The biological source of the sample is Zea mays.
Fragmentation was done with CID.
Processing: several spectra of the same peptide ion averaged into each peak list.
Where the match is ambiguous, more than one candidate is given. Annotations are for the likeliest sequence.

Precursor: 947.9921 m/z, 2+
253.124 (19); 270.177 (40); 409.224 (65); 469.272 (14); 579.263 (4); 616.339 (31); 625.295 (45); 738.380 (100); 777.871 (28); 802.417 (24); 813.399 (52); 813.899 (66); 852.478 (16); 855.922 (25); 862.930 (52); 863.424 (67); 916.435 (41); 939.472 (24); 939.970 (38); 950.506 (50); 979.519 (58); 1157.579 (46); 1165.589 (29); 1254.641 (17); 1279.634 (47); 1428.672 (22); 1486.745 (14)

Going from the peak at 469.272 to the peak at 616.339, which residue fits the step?
The gap equals 147.067 and corresponds to phenylalanine (F), which has a residue mass of 147.068.

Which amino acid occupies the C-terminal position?
Residue: histidine (H).

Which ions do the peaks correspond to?
y2 +PH 253.12, y3 +R 409.22, y5 +TD 625.30, y6 +L 738.38, y8 +QL 979.52, y10 +AD 1165.59, y11 +N 1279.63, y13++ +QF 777.87, y14++ +A 813.40, y15++ +V 862.93, b3 +AVV 270.18, b5 +AQ 469.27, b6 +F 616.34, b9 +NAD 916.44, b11 +QL 1157.58, b14 +LTD 1486.75, parent-NH3++ 939.47, y14++ 13C 813.90, y15++ 13C 863.42, parent-NH3++ 13C 939.97

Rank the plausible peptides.
AVVAQFNADQLLTDRPH
Estimated probability: 99%